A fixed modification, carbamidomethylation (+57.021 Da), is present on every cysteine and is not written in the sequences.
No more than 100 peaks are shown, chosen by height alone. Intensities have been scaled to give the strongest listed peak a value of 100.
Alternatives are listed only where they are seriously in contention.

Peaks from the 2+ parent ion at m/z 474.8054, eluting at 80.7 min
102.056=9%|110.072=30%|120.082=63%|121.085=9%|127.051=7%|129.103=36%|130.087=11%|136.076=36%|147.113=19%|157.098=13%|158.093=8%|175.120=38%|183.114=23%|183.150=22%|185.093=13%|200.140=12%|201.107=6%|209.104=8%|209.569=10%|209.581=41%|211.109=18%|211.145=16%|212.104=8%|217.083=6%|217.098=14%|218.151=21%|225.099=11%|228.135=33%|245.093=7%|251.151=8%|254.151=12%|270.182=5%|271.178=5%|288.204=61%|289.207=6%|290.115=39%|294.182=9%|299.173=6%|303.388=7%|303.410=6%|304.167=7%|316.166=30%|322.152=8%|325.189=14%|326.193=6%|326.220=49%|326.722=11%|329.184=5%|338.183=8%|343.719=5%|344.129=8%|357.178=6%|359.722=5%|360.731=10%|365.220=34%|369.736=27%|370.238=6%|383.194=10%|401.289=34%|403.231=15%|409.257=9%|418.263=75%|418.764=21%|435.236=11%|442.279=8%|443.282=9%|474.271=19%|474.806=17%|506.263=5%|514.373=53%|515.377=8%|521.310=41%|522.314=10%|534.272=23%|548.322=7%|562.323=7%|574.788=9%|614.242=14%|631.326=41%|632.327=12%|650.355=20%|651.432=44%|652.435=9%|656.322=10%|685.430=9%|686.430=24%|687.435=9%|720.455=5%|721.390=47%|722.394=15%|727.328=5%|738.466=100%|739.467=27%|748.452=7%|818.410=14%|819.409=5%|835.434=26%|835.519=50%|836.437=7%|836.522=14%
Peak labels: 738.466 y6; 418.263 y7^2; 288.204 y2; 514.373 y4; 835.519 y7; 326.220 y5^2; 651.432 y5; 175.120 y1; 401.289 y3; 110.072 H immonium; 369.736 y6^2; 739.467 y6 M+1; 183.150 a2; 418.764 y7^2 M+1; 474.806 precursor^2; 211.145 b2; 836.522 y7 M+1; 435.236 b4; 326.722 y5^2 M+1; 360.731 y6-18^2; 409.257 y7-18^2; 652.435 y5 M+1; 338.183 internal SHL; 158.093 y1-17; 515.377 y4 M+1; 322.152 internal PSH; 548.322 b5; 289.207 y2 M+1; 370.238 y6^2 M+1; 270.182 a3; 271.178 y2-17; 720.455 y6-18
Peptide call: LPSHLILR 99%
Elemental formula: C44H77N13O10
Calculated monoisotopic mass: 947.5916 Da
Matched intensity: 43%
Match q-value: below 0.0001
From protein: NADPH:adrenodoxin oxidoreductase, mitochondrial (dare, Q9V3T9)
Protein's organism: Drosophila melanogaster
Neutral mass: 947.596 Da
Likely also present: LNAEGVFAK (2+, m/z 474.76): 147.113 y1; 218.151 y2; 228.135 b2; 299.173 b3; 365.220 y3; 521.310 y5; 650.355 y6; 721.390 y7; 835.434 y8

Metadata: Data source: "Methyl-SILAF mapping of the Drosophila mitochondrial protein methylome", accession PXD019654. The sample was prepared from Drosophila melanogaster. Proteolysis was carried out with trypsin. For these spectra the fragmentation method was HCD.